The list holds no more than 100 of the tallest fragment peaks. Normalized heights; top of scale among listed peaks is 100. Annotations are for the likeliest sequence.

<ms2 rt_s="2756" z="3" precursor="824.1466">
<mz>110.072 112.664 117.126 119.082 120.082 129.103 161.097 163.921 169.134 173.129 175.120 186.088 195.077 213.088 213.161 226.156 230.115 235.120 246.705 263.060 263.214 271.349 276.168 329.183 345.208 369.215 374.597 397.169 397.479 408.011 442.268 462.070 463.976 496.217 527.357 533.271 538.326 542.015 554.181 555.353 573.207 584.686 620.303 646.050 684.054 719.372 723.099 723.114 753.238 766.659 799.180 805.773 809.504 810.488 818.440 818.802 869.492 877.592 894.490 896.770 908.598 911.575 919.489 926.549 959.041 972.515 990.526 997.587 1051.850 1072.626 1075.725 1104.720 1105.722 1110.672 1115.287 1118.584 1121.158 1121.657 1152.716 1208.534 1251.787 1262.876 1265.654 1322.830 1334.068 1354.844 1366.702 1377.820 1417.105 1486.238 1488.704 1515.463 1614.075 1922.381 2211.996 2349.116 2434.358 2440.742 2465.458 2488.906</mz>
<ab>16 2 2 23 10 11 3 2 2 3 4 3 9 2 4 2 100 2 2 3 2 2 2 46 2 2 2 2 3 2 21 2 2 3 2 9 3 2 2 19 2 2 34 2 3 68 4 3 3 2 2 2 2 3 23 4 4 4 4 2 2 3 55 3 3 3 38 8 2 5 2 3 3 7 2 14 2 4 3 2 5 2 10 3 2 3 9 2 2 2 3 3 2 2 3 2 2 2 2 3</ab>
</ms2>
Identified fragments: {"y1 +R": 175.120, "y2 +T": 276.168, "y4 +EQ": 533.271, "y5 +S": 620.303, "y6 +V": 719.372, "y7 +V": 818.440, "y8 +T": 919.489, "y9 +A": 990.526, "y10 +Q": 1118.584, "y11 +F": 1265.654, "y12 +T": 1366.702, "y16^2": 894.490, "y20^2": 1121.158, "b2 +TQ": 230.115, "b3 +V": 329.183, "b4 +L": 442.268, "b5 +I": 555.353, "b8 +KPK": 908.598, "b10 +PV": 1104.720, "y9-18": 972.515, "b2-17": 213.088, "b5-17": 538.326, "a5": 527.357, "VL internal": 213.161, "KP internal": 226.156, "immonium F": 120.082, "b10+i": 1105.722, "y20^2+i": 1121.657}
Candidate sequences:
- TQVLIKPKPVTFQATVVSEQTR (very strong, 99%)
PTMs: none
Matched intensity: 67%
Bond coverage: 17 of 21
Organism: Homo sapiens
Measured neutral mass: 2469.418 Da
Stretches of unproven order: T1-Q2, P7-K8, P9-V10, E19-Q20

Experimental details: The sample was sourced from Homo sapiens. Sample details: strain: U2OS; material: cells; method: Q Exactive HF; fraction: F4. For digestion, trypsin was used. Ions fragmented via HCD.